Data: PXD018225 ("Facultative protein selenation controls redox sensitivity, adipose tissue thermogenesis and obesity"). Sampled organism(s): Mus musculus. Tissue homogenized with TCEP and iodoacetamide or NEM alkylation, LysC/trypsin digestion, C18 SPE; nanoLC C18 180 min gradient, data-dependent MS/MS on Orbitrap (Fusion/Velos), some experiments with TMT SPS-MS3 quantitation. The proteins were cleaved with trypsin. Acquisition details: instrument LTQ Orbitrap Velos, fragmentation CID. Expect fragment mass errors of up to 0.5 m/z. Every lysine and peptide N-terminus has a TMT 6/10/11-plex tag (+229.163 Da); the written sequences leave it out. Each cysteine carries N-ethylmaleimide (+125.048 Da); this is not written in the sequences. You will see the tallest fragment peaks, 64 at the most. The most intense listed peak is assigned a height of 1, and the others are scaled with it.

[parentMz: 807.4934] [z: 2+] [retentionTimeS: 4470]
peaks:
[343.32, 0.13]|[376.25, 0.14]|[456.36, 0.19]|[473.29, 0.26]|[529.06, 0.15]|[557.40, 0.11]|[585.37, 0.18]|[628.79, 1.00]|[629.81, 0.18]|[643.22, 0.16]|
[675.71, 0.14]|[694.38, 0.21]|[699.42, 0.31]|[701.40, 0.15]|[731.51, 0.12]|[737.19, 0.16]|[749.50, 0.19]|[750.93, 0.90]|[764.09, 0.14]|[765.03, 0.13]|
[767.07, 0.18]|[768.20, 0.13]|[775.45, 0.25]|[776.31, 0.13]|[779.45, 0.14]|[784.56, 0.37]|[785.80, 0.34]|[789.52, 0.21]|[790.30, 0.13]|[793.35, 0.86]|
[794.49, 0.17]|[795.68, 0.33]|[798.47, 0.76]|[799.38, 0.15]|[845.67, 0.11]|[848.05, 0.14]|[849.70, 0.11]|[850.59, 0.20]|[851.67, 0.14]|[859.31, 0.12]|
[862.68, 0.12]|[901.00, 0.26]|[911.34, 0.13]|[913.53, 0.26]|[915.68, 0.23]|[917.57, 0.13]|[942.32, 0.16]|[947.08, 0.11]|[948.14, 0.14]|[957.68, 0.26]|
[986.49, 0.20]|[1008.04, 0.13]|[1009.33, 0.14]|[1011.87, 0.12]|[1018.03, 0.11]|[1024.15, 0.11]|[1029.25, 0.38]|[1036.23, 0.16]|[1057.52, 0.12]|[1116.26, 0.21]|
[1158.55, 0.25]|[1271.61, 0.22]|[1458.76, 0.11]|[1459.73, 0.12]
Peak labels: [(376.25, "y1"), (473.29, "y2"), (701.40, "y3"), (915.68, "y5"), (986.49, "y6"), (1057.52, "y7"), (1158.55, "y8"), (1271.61, "y9"), (343.32, "b1"), (456.36, "b2"), (557.40, "b3"), (699.42, "b5"), (913.53, "b7"), (798.47, "precursor-H2O++")]
Putative IDs:
#1 ILTAALTCPK (very high, 99%)
Mods: only the fixed ones
Elemental formula: C68[13C]8H130N14[15N]2O19S
Calculated monoisotopic mass: 1612.9628 Da
Explained intensity: 24%
Bonds covered: 8 of 9
Protein match: DENN domain-containing protein 4C (Dennd4c, A6H8H2)
Measured neutral mass: 1612.972 Da
Order taken from the database: L6-T7